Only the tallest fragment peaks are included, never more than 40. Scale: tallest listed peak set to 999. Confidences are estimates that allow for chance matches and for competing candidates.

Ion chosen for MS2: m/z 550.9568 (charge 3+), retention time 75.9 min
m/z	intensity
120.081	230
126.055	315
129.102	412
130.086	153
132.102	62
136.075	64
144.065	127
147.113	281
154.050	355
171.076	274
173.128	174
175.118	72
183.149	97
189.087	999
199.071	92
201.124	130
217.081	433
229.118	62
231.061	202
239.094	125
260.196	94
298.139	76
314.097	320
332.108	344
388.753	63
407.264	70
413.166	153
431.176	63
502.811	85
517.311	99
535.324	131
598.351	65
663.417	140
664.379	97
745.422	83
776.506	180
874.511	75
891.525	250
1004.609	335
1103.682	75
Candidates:
1) SEDDTVLDLKQFLK [99%]
PTMs: none; Monoisotopic mass: 1649.8512 Da; Error: -1.6 ppm; Species: Homo sapiens; Order not shown by the fragments: S1-E2, D4-T5
Annotated peaks:
120.081	230	imm. F
126.055	315	unknown
129.102	412	y1-H2O
130.086	153	y1-NH3
132.102	62	unknown
136.075	64	unknown
144.065	127	unknown
147.113	281	y1
154.050	355	unknown
171.076	274	unknown
173.128	174	internal TV-CO
175.118	72	unknown
183.149	97	unknown
189.087	999	a2
199.071	92	b2-H2O
201.124	130	internal TV
217.081	433	b2
229.118	62	internal LD
231.061	202	internal DD
239.094	125	unknown
260.196	94	y2
298.139	76	unknown
314.097	320	b3-H2O
332.108	344	b3
388.753	63	y6^2+
407.264	70	y3
413.166	153	unknown
431.176	63	internal DDTV
502.811	85	y8^2+
517.311	99	y4-H2O
535.324	131	y4
598.351	65	unknown
663.417	140	y5
664.379	97	unknown
745.422	83	unknown
776.506	180	y6
874.511	75	y7-NH3
891.525	250	y7
1004.609	335	y8
1103.682	75	y9

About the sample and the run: Species: Homo sapiens. The sample: clinical group: rheumatoid arthritis; material: CD4+ T cells; method: LC-MS/MS Q Exactive. The fragments were produced by HCD.